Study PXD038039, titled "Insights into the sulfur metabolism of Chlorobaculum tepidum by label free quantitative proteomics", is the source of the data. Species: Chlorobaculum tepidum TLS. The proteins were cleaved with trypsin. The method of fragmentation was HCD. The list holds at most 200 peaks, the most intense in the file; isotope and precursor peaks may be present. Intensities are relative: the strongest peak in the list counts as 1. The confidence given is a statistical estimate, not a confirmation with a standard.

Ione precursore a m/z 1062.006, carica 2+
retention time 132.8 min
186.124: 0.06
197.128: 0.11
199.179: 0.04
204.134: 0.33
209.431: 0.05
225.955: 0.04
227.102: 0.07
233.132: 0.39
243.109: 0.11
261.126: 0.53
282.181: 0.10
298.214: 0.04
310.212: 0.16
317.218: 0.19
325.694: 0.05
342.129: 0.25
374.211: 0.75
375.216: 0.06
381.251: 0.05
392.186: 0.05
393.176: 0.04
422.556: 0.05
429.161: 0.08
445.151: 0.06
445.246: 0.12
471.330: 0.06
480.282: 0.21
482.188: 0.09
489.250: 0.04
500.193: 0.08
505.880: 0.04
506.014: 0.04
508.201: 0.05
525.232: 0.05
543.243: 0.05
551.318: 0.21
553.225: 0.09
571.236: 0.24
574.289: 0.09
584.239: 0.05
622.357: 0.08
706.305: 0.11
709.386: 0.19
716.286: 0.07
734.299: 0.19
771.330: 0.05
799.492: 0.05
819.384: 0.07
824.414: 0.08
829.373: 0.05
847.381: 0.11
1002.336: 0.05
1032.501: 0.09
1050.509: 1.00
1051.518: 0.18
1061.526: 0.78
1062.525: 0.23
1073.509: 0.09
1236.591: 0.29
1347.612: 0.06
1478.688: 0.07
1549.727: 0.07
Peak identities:
204.134 → y(2) +GK
317.218 → y(3) +L
480.282 → y(4) +Y
551.318 → y(5) +A
622.357 → y(6) +A
709.386 → y(7) +S
824.414 → y(8) +D
1050.509 → y(10) +PE
1236.591 → y(11) +W
1478.688 → y(13) +NQ
1549.727 → y(14) +A
261.126 → b(2) +M[Oxidation]L
374.211 → b(3) +L
445.246 → b(4) +A
574.289 → b(5) +E
1073.509 → b(9)
186.124 → y(2)-H2O
1032.501 → y(10)-H2O
1347.612 → y(12)-NH3
197.128 → b(2)-CH4SO
310.212 → b(3)-CH4SO
381.251 → b(4)-CH4SO
233.132 → a(2)
227.102 → int. PE
243.109 → int. NQ
298.214 → int. LLA
342.129 → int. PED
393.176 → int. SAAY
429.161 → int. PEDS
571.236 → int. PEDSAA
375.216 → b(3) iso1
1051.518 → y(10) iso1
Peptide: M[Oxidation]LLAEANQWPEDSAAYLGK (confidence 99%)
Modified residues: oxidation on M1
Formula: C94H143N23O31S
Calculated monoisotopic mass: 2122.0041 Da
Intensity explained: 69%
Backbone bonds with an ion: 14 of 18
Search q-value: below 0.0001
Precursor neutral mass: 2121.997 Da